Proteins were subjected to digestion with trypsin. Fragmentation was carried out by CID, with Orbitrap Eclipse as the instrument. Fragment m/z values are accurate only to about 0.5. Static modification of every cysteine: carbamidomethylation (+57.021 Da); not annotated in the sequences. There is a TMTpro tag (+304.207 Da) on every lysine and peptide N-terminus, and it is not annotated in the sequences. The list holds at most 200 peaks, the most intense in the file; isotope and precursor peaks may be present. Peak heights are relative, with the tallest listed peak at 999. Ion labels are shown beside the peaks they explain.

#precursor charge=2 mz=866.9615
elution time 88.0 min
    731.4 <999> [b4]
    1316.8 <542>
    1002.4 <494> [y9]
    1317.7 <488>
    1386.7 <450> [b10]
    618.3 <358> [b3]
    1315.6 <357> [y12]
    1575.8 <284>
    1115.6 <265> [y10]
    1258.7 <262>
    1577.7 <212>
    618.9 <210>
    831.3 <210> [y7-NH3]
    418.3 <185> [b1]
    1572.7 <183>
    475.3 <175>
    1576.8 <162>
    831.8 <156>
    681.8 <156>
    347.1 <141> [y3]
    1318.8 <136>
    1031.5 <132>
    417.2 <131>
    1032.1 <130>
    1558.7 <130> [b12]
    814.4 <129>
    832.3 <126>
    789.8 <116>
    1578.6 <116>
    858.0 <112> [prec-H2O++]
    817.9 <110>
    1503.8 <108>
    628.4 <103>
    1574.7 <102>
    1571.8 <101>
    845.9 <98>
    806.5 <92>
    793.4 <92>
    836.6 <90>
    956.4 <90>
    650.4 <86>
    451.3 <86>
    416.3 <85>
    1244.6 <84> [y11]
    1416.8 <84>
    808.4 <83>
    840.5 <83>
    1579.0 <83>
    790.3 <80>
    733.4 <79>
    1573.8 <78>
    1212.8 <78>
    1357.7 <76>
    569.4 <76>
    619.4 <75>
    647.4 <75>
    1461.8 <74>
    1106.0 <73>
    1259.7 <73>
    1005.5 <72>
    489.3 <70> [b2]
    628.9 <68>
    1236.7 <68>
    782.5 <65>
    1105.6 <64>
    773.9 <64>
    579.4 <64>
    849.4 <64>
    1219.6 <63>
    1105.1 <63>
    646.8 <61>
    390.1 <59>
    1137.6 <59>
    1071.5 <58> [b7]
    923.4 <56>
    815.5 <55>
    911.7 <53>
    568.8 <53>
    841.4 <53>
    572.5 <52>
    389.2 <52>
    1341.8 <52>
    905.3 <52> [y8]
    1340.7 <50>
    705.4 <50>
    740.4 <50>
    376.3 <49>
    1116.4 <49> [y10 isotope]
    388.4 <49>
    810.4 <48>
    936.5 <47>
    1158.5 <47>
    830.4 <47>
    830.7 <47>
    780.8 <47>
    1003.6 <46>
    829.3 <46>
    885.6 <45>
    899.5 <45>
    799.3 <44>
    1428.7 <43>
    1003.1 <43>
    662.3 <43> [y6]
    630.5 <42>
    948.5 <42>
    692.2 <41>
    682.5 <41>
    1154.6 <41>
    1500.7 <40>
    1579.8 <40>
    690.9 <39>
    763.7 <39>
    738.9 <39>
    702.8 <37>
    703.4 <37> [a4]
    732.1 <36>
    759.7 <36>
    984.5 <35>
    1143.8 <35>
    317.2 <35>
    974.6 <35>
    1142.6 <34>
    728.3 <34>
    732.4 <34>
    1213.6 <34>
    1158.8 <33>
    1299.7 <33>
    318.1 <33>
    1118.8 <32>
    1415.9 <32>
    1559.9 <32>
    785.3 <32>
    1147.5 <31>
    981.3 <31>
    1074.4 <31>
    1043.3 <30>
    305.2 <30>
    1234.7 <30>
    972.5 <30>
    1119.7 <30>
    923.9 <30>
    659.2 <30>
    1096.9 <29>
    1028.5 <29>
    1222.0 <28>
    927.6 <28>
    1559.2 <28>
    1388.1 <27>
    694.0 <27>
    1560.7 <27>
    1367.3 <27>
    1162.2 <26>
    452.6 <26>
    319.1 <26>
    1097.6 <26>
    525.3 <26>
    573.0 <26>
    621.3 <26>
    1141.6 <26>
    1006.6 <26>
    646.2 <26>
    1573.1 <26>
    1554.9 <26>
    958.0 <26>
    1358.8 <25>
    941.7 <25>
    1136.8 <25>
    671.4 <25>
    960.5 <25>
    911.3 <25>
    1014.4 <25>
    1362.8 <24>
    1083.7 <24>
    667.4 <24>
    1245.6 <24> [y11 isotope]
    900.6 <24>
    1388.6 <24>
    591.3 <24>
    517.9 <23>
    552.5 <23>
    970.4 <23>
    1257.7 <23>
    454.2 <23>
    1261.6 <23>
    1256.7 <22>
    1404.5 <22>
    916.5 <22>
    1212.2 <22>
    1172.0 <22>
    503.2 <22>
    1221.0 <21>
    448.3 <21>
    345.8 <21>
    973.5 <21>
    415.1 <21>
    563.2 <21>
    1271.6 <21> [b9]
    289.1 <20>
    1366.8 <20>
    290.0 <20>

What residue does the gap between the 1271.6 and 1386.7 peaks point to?
Between the peaks lies a gap of 115.1, matching aspartate (D), for which the residue mass is 115.0.

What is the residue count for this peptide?
The peptide has 13 residues.

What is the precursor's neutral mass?
Computed: 1731.908 Da. Method: (m/z − 1.00728) × 2.

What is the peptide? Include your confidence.
LAELPGWSLDGDR - confident

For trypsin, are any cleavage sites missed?
No, none.